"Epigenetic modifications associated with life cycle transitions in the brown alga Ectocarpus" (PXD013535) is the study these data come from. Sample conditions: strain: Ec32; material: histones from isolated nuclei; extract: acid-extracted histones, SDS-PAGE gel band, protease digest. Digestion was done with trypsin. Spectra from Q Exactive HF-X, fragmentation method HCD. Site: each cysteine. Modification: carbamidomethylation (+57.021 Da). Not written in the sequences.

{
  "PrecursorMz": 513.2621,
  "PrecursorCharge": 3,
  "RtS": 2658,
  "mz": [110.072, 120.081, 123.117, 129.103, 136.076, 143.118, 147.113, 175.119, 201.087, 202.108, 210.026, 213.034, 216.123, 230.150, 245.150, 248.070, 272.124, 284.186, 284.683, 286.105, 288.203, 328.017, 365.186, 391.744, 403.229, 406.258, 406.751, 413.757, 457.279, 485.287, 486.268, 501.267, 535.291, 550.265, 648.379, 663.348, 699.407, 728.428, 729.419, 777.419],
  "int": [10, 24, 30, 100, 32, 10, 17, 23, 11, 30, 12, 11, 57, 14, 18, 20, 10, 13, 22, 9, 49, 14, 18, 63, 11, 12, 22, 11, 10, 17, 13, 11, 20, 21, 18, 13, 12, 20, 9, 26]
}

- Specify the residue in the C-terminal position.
  Arginine [R].

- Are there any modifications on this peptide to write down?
  Yes. To report: oxidation on M8 and oxidation on M10.

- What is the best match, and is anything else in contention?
  TKAEAINM(+15.99)LM(+15.99)DLR
Posterior probability: 99%

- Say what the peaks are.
  175.12 -> y1, 230.15 -> b2, 288.20 -> y2, 403.23 -> y3, 486.27 -> y4-CH4SO, 501.27 -> b5, 550.27 -> y4, 663.35 -> y5